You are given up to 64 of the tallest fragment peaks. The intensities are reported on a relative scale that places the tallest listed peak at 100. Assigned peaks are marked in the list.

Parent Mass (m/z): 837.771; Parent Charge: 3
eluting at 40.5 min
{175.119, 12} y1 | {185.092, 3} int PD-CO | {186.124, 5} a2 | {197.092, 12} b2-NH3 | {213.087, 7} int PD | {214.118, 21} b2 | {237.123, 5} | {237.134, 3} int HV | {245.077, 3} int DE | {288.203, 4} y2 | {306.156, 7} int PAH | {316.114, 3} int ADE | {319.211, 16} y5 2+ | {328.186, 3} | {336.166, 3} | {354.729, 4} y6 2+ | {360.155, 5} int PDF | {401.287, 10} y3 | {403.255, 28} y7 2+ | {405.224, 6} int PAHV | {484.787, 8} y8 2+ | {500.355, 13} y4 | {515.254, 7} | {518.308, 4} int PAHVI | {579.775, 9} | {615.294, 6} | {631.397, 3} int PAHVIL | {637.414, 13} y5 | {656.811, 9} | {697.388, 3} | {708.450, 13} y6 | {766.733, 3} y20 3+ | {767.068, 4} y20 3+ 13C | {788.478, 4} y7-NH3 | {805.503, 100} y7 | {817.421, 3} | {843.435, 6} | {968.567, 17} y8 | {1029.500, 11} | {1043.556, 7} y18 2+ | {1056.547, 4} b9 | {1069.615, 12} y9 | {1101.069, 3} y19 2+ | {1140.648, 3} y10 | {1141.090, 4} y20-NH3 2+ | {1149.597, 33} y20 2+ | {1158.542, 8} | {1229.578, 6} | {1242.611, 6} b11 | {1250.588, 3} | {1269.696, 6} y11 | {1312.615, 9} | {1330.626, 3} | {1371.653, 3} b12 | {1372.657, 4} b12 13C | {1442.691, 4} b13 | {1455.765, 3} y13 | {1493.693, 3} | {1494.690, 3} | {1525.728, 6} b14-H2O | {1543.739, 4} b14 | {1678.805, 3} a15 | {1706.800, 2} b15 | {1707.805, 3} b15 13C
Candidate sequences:
- VNPDFIRVDADEATYPAHVILR (firm, 99%)
Modified residues: none
Elemental formula: C113H175N31O34
Theoretical neutral mass: 2510.2918 Da
Matched intensity: 81%
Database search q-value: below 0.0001
Source protein: Metal-dependent carboxypeptidase (VSAL_I1800, B6ENJ5)
Species: Aliivibrio salmonicida
Neutral mass: 2510.291 Da

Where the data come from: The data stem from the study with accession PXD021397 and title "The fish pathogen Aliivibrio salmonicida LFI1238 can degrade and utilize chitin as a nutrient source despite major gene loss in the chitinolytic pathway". The sample was prepared from Aliivibrio salmonicida LFI1238. Experimental condition: strain: LFI1238; medium: minimal medium with 1% beta-chitin as sole carbon source; time: mid-exponential phase. The proteins had been digested by trypsin. Fragmentation by HCD; spectra measured on Q Exactive.